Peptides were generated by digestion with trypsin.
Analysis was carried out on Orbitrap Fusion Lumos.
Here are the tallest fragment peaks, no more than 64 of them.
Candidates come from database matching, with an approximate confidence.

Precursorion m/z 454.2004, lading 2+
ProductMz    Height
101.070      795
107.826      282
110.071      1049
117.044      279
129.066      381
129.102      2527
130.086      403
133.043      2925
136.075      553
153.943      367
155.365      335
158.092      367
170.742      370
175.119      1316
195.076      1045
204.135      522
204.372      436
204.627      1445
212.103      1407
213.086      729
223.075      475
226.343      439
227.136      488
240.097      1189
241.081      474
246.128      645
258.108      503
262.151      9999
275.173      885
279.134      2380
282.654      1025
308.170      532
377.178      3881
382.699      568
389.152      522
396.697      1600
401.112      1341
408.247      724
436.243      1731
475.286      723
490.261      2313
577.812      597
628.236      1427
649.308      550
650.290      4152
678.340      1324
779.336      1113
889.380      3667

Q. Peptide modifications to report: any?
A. Yes. Modification list: carbamidomethylation on C3.

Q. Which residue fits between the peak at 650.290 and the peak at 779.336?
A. Gap: 129.046 | Match: glutamate (E) | Residue mass: 129.043

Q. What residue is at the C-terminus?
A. Arginine, i.e. R.

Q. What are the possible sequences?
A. QEC(cam)LDSR 0.99

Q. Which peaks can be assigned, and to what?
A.
m/z 262.15: y_2
m/z 650.29: y_5
m/z 377.18: y_3
m/z 133.04: C(cam) immonium
m/z 490.26: y_4
m/z 628.24: b_5-H2O
m/z 401.11: b_3-NH3
m/z 175.12: y_1
m/z 240.10: b_2-H2O
m/z 779.34: y_6
m/z 101.07: a_1
m/z 258.11: b_2
m/z 241.08: b_2-NH3
m/z 158.09: y_1-NH3

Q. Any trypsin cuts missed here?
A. Missed sites: 0.